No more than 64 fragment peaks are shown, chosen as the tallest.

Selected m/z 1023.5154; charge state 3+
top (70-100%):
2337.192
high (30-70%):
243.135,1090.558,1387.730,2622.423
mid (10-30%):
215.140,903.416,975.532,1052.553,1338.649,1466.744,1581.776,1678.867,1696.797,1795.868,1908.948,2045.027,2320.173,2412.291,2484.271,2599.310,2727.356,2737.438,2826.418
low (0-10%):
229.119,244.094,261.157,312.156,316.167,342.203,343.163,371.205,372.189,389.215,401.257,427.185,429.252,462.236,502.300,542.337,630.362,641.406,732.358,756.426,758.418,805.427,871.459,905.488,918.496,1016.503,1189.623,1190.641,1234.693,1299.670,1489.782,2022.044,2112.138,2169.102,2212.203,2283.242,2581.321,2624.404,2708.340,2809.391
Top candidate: IEVENFPAFILVDDKGNDFFQQIQNK
Est. probability: 99%
Modifications: none
Precursor error: -1.5 ppm
Explained intensity: 57%
Cleavages seen: 19 of 25
Observed mass: 3067.524 Da
Labelled peaks: 261.157 (y2+) | 389.215 (y3+) | 502.300 (y4+) | 630.362 (y5+) | 758.418 (y6+) | 905.488 (y7+) | 1052.553 (y8+) | 1338.649 (y11+) | 1466.744 (y12+) | 1581.776 (y13+) | 1696.797 (y14+) | 1795.868 (y15+) | 1908.948 (y16+) | 2022.044 (y17+) | 2169.102 (y18+) | 2337.192 (y20+) | 2484.271 (y21+) | 2727.356 (y23+) | 2826.418 (y24+) | 243.135 (b2+) | 342.203 (b3+) | 732.358 (b6+) | 371.205 (y3-H2O+) | 372.189 (y3-NH3+) | 2320.173 (y20-NH3+) | 2809.391 (y24-NH3+) | 215.140 (a2+) | 229.119 (internal EV) | 244.094 (internal EN) | 316.167 (internal FPA) | 343.163 (internal VEN) | 429.252 (internal PAFI) | 542.337 (internal PAFIL) | 641.406 (internal PAFILV)

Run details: Species sampled: Enterobacter cloacae. Sample details: strain: ATCC 23355; material: cell lysate; extract: streptavidin enrichment of click-labelled proteins. Digestion protease: trypsin. Instrument = Q Exactive Plus. The software merged each recognised isotope cluster into one peak at charge 1.